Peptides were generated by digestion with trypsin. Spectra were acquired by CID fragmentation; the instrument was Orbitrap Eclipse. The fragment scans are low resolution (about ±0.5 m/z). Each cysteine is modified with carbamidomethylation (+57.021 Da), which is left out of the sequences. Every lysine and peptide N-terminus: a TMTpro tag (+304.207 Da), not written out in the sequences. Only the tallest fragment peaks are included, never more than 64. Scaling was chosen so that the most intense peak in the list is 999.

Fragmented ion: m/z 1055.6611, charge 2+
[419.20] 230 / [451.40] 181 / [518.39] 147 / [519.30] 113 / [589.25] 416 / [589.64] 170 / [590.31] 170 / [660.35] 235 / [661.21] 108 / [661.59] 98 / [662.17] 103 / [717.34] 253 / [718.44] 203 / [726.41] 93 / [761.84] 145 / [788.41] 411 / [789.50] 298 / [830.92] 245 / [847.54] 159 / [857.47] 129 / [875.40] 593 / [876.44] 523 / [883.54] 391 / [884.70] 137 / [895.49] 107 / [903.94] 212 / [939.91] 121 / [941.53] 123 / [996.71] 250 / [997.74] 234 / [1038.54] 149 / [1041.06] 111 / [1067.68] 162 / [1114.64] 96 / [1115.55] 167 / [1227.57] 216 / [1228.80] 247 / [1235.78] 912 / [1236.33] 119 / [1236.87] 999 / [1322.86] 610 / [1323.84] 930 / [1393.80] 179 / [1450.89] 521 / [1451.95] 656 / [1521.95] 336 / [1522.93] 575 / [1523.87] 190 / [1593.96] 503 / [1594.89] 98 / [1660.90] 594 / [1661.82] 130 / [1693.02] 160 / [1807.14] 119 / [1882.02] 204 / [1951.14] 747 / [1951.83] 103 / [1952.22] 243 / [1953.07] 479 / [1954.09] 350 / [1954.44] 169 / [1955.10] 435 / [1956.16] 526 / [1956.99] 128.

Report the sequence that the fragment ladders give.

Taking the precursor at m/z 1055.6611 with its charge of 2+, we get a neutral mass of 2109.308 Da.

The y ladder begins at 19.018 (water plus a proton) and is read from the C-terminus:
y1 451.40: +432.38 = K(+304.21)
y2 883.54: +432.14 = K(+304.21)
y3 996.71: +113.17 = L/I
y4 1067.68: +70.97 = A
y6 1235.78: +168.10 = a gap (could be A + P, in either order)
y7 1322.86: +87.08 = S
y8 1393.80: +70.94 = A
y9 1450.89: +57.09 = G
y10 1521.95: +71.06 = A
End of the y ladder to MH+: 588.36 = a gap (could be F + H, or H + M(+15.99), or Q + R, after taking off the terminal +304.21, in either order)

The b-ion series, read from the N-terminus, with a start of 1.007 (one proton):
b1 419.20: +418.19 = N with the terminal +304.21
b2 518.39: +99.19 = V
b3 589.25: +70.86 = A
b4 660.35: +71.10 = A
b5 717.34: +56.99 = G
b6 788.41: +71.07 = A
b7 875.40: +86.99 = S
b? 1114.64: +239.24 = unidentified residues
b? 1227.57: +112.93 = L/I
Gap between the last b ion and the whole peptide (MH+, less water): 864.73 = perhaps K(+304.21) + K(+304.21)

Result: NVAAGAS(168.10 Da)ALKK, incomplete where a mass is shown. I and L are not distinguished.

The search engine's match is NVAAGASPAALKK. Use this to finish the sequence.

168.10 = PA (calculated 168.090)
Its calculated mass is 2109.309 Da, and the precursor gives 2109.308.

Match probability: 99%
Assignments:
| m/z | ion |
|---|---|
| 419.20 | b1 |
| 451.40 | y1 |
| 518.39 | b2 |
| 589.25 | b3 |
| 660.35 | b4 |
| 661.21 | b4 iso1 |
| 717.34 | b5 |
| 726.41 | y9++ |
| 788.41 | b6 |
| 857.47 | b7-H2O |
| 875.40 | b7 |
| 883.54 | y2 |
| 884.70 | y2 iso1 |
| 996.71 | y3 |
| 1067.68 | y4 |
| 1114.64 | b10 |
| 1227.57 | b11 |
| 1235.78 | y6 |
| 1322.86 | y7 |
| 1393.80 | y8 |
| 1450.89 | y9 |
| 1521.95 | y10 |